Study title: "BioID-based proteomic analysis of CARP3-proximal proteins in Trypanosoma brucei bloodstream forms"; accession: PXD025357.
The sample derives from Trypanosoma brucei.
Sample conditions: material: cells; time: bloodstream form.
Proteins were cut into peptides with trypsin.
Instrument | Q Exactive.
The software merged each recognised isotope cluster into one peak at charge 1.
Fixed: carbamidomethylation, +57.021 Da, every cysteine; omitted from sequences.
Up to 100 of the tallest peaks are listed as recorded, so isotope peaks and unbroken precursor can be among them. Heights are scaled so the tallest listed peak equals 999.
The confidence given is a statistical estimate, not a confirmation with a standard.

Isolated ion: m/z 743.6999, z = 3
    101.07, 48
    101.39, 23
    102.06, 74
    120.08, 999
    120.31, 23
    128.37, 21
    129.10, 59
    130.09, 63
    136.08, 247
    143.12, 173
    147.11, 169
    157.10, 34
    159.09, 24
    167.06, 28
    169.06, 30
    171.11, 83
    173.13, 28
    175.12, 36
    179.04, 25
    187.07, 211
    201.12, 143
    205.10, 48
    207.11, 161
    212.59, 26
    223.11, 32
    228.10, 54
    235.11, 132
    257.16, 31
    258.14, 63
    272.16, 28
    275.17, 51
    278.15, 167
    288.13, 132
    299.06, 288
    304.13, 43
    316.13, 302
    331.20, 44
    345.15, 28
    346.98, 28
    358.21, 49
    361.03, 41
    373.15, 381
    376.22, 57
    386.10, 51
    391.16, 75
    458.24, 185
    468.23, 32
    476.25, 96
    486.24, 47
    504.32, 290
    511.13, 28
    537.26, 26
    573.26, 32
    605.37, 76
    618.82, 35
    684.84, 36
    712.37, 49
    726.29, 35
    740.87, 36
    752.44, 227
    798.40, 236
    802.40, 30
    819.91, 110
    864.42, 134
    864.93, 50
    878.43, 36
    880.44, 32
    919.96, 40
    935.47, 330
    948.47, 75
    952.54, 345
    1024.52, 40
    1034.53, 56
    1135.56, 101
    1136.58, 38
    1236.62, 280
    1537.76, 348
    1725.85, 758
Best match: EGFGISTGLMTTVHSYTATQK (99%)
Modified residues: none
Molecular formula: C97H153N25O33S
Theoretical neutral mass: 2228.0783 Da
Explained intensity: 65%
Order not fixed by the main ion series: E1-G2, L9-M10, S15-A18
Labelled peaks: y1 = 147.11; y2 = 275.17; y3 = 376.22; y7 = 798.40; y8 = 935.47; y8²⁺ = 468.23; y9 = 1034.53; y10 = 1135.56; y11 = 1236.62; y11²⁺ = 618.82; y13²⁺ = 740.87; y14 = 1537.76; y15²⁺ = 819.91; y16 = 1725.85; y17²⁺ = 919.96; y18²⁺ = 948.47; b2 = 187.07; b4 = 391.16; y1-H2O = 129.10; y1-NH3 = 130.09; y2-H2O = 257.16; y2-NH3 = 258.14; y3-H2O = 358.21; b2-H2O = 169.06; b3-H2O = 316.13; b4-H2O = 373.15; b5-H2O = 486.24; b6-H2O = 573.26; a1 = 102.06; internal GI-CO = 143.12; internal GI = 171.11; internal IS-CO = 173.13; internal IS = 201.12; internal GF = 205.10; internal TGL = 272.16; imm. Q = 101.07; imm. F = 120.08; imm. Y = 136.08